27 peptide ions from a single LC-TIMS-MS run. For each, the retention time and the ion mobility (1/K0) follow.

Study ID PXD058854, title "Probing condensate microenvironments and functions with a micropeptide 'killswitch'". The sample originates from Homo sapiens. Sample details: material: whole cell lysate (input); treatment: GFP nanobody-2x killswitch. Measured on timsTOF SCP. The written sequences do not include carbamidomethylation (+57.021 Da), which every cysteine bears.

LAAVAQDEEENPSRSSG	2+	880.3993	16.9	1.063
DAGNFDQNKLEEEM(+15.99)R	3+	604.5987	29.0	0.822
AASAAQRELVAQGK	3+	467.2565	14.2	0.765
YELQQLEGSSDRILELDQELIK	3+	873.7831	52.8	1.000
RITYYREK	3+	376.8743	11.5	0.680
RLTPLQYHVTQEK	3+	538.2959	21.4	0.847
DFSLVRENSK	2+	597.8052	23.9	0.907
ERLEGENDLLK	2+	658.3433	23.3	0.949
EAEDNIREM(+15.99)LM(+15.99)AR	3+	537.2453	37.1	0.813
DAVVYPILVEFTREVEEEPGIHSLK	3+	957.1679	61.9	1.190
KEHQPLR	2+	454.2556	15.2	0.838
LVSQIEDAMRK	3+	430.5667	27.7	0.731
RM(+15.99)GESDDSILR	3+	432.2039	16.3	0.735
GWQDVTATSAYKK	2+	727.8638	23.2	1.041
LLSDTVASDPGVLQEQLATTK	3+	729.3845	42.0	0.942
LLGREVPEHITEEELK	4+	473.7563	29.7	0.815
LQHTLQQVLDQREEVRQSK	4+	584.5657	25.8	0.849
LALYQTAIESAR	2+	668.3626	35.9	0.959
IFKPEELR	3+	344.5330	22.9	0.710
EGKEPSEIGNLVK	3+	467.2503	25.3	0.772
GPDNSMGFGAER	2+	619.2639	21.0	0.888
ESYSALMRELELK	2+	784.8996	43.2	1.068
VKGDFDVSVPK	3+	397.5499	25.5	0.759
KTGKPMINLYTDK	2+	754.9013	22.0	1.026
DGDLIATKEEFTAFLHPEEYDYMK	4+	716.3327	51.3	0.955
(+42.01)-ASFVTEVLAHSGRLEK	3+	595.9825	53.4	0.858
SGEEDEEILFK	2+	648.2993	33.1	0.958